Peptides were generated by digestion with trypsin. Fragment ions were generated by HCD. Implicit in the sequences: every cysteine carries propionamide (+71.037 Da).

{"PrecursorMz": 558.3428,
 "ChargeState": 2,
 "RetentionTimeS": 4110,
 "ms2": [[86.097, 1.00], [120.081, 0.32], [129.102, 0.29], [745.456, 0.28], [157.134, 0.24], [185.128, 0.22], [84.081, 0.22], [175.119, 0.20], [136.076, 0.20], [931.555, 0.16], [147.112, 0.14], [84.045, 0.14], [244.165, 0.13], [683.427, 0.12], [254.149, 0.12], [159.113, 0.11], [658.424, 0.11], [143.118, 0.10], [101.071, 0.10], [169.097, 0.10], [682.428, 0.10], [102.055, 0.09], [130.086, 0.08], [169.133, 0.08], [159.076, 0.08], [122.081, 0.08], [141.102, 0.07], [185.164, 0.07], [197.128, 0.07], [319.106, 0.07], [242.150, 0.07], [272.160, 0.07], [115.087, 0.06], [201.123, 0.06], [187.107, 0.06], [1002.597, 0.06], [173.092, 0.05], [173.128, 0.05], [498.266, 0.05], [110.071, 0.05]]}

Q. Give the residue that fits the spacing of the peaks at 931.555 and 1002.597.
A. The distance between the peaks is 71.042, which fits the residue mass of alanine (A), 71.037.

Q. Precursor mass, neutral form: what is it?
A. Multiplying (m/z − 1.00728) by 2 gives a neutral mass of 1114.671 Da.

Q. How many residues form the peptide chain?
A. 11 amino acid residues.

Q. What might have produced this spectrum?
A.
* IASVSGTIVLR (confidence 0.99)

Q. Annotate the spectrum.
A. immonium L/I = 86.097, y7+ = 745.456, a2+ = 157.134, b2+ = 185.128, y1+ = 175.119, y9+ = 931.555, a3+ = 244.165, b3-H2O+ = 254.149, internal-SV-CO = 159.113, y6+ = 658.424, internal-SV-H2O = 169.097, internal-AS = 159.076, b3+ = 272.160, internal-SV = 187.107, y10+ = 1002.597

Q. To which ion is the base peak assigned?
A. The peak at m/z 86.097 is the ion immonium L/I, which here means the immonium ion of leucine or isoleucine.

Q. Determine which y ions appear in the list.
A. y1, y6, y7, y9 and y10.

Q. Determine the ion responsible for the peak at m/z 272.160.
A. The signal at m/z 272.160 is annotated b3+: the first 3 residues (IAS), charge 1+.